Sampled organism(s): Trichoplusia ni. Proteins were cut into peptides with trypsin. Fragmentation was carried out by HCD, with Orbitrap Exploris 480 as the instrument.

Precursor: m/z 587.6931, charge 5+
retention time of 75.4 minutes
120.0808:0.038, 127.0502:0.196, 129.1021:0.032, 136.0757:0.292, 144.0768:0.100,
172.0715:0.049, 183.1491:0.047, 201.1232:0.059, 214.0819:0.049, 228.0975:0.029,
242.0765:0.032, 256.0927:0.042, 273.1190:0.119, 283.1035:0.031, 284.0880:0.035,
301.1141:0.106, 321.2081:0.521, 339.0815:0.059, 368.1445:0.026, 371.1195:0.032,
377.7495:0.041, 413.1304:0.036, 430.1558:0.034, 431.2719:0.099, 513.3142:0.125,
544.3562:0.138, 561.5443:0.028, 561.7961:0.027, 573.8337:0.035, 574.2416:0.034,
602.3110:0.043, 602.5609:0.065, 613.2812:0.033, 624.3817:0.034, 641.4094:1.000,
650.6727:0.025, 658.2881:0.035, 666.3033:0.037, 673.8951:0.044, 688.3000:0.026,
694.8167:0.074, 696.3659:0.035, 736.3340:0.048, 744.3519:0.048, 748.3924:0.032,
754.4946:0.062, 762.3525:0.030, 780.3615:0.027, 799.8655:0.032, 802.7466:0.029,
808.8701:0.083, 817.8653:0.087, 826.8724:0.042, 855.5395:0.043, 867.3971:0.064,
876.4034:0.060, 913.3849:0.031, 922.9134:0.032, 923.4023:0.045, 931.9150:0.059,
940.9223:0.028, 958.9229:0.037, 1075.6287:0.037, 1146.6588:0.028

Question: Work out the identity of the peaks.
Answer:
- y5, 641.4094
- y5++, 321.2081
- Y immonium, 136.0757
- y4, 544.3562
- a2, 273.1190
- b2, 301.1141
- a1, 144.0768
- y3, 431.2719
- y6, 754.4946
- internal SL, 201.1232
- b1, 172.0715
- y12++, 673.8951
- y7, 855.5395
- y6++, 377.7495
- y9, 1075.6287
- b17++, 958.9229
- b3-NH3, 413.1304
- y10++, 573.8337
- b2-NH3, 284.0880
- y18+++, 696.3659
- y5-NH3, 624.3817
- b3, 430.1558
- y20+++, 748.3924
- y1-H2O, 129.1021
- b2-H2O, 283.1035
- y21+++, 802.7466
- y10, 1146.6588
- y17+++, 650.6727

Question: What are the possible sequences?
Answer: (cam)-NEEVYGVHSTYDHSLAGYTLPLQRK
Conf.: 85%
Competing matches: -

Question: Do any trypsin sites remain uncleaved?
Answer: 1 in total, after R24.

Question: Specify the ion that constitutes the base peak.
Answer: m/z 641.4094 corresponds to y5, i.e. the last 5 residues (PLQRK), charge 1+.

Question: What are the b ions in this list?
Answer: b1, b2, b3 and b17.

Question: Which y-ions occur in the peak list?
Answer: y3, y4, y5, y6, y7, y9, y10, y12, y17, y18, y20 and y21.